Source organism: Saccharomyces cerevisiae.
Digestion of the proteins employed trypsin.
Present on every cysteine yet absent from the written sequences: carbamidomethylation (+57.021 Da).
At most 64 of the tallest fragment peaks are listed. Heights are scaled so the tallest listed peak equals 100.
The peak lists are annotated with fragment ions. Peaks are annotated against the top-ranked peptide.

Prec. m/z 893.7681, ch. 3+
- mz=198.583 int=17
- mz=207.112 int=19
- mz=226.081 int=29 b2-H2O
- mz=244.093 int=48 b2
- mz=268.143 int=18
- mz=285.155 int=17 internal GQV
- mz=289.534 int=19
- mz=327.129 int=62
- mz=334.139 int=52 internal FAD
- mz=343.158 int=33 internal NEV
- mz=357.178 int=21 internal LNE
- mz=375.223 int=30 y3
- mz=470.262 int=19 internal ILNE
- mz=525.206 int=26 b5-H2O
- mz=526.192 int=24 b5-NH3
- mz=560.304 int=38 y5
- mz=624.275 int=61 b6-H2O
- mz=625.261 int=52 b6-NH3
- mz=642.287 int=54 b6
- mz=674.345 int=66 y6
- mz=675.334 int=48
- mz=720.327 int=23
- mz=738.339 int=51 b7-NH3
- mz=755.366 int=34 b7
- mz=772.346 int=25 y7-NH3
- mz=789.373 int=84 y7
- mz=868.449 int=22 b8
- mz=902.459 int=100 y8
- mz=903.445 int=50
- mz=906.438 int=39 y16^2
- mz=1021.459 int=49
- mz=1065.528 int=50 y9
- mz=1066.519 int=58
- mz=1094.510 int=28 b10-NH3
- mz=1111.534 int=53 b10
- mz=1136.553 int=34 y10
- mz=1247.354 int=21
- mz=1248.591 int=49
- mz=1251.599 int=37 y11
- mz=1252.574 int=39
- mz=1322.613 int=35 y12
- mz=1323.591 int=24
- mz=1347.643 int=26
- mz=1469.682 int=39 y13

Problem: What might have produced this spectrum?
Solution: ENANNVILNEVFADAYLDNGQVEK (almost certain, 99%)

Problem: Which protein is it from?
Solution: Assembly chaperone of RPL4 (ACL4, Q03771), residues 37 to 60.